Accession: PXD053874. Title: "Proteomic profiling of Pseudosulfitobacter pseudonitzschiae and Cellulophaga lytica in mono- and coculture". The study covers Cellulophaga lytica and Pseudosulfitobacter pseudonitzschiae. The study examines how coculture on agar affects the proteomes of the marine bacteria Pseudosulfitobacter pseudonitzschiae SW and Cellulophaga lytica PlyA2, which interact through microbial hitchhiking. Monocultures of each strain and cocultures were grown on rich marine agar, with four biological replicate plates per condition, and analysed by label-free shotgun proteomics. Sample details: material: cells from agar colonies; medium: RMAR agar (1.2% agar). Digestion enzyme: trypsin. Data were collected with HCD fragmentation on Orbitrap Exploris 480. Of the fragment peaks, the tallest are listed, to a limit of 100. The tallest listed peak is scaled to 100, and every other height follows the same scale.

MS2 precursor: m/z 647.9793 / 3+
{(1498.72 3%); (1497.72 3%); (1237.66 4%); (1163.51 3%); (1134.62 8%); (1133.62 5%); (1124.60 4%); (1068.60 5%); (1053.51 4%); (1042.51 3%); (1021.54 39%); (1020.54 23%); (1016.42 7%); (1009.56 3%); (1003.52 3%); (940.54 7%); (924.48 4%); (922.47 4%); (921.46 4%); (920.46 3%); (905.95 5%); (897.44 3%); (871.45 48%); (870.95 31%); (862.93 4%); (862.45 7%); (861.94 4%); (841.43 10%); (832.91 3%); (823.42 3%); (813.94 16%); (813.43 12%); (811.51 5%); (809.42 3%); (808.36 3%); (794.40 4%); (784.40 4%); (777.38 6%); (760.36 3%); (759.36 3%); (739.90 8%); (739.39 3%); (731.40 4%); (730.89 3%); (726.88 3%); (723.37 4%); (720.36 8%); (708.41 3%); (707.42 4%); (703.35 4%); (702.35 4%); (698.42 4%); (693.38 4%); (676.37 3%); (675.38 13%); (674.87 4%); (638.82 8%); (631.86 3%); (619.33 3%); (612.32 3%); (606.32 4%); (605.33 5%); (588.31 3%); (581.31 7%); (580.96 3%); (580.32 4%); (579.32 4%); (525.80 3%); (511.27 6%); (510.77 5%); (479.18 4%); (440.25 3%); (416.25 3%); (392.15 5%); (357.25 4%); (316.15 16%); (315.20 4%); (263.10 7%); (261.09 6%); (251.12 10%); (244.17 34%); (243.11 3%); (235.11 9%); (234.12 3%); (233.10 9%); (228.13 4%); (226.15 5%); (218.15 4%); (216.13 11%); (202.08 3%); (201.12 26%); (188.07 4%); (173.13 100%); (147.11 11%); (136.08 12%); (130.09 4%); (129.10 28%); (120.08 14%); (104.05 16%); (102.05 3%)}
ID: MENDNTLDTSKFTNIAK [99%]
Formula: C81H132N22O31S
Calculated monoisotopic mass: 1940.9150 Da
Cleavages seen: 10 of 16
Source protein: Uncharacterized protein (Celly_3073, F0RDE8)
Protein positions: 1-17
Residues whose order the peaks leave open: N5-T6, T9-K11, F12-I15
Matched peaks:
102.05 → imm(E)
104.05 → imm(M)
120.08 → imm(F)
129.10 → y1-H2O
130.09 → y1-NH3
147.11 → y1
201.12 → y2-NH3
218.15 → y2
233.10 → a2
261.09 → b2
619.33 → y11(2+)
675.38 → y6-H2O
676.37 → y6-NH3
693.38 → y6
726.88 → y13(2+)
784.40 → y14(2+)
832.91 → y15-NH3(2+)
841.43 → y15(2+)
897.44 → y16-NH3(2+)
905.95 → y16(2+)
1009.56 → y9
1124.60 → y10
1237.66 → y11
Another precursor seems to contribute: SLDFESKLPTDKYTAPK [z=3] - y2 244.17, y3 315.20, b3 316.15, y4 416.25, y9 1020.54, y10 1133.62